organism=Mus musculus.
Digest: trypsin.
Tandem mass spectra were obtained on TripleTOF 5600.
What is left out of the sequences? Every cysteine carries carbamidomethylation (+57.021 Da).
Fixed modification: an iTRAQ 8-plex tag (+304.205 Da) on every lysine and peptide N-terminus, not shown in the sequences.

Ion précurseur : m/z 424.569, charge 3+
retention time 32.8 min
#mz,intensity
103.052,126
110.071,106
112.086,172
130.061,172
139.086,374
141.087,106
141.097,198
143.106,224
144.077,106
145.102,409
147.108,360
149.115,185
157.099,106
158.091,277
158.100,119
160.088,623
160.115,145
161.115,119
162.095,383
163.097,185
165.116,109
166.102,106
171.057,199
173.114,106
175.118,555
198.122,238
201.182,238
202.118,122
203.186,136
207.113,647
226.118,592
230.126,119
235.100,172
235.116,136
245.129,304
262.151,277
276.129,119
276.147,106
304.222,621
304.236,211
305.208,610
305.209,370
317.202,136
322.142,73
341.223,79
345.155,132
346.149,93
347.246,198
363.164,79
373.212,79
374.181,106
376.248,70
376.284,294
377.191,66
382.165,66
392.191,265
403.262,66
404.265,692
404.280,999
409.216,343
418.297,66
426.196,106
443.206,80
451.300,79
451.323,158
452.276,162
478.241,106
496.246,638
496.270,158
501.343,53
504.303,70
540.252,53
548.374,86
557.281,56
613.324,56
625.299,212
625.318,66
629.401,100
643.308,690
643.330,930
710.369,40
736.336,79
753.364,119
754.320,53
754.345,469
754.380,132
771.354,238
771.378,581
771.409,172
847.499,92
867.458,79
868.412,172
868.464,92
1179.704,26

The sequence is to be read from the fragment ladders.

Precursor m/z 424.569, charge 3+, neutral mass 1270.685 Da.

y ladder as read from the C-terminus, with water plus a proton (19.018) as the base:
y1 175.118: +156.100 = R
y2 262.151: +87.033 = S
y3 409.216: +147.065 = F
y4 496.246: +87.030 = S
y5 643.330: +147.084 = F
y6 771.378: +128.048 = Q
Going from the last y ion to the whole peptide (MH+): 500.31 = maybe P + V, after taking off the terminal +304.21; order not shown

b ions, from the N-terminus, starting at a proton (1.007):
b1 404.280: +403.273 = V with the terminal +304.21
b2 501.343: +97.063 = P
b3 629.401: +128.058 = Q

For the matched peptide, VPQFSFSR, the calculated mass is 1270.698 Da.

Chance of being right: 0.99
Peak identities: y1+ at 175.118, y2+ at 262.151, y3+ at 409.216, y4+ at 496.246, y5+ at 643.330, y6+ at 771.378, b1+ at 404.280, b2+ at 501.343, b3+ at 629.401, y1-NH3+ at 158.091, y2-NH3+ at 245.129, y3-NH3+ at 392.191, y4-H2O+ at 478.241, y5-H2O+ at 625.318, y6-H2O+ at 753.364, y6-NH3+ at 754.345, y6-H2O++ at 377.191, a1+ at 376.284, int(QFS-H2O) at 345.155, int(QFS) at 363.164, immonium R-NH3 at 112.086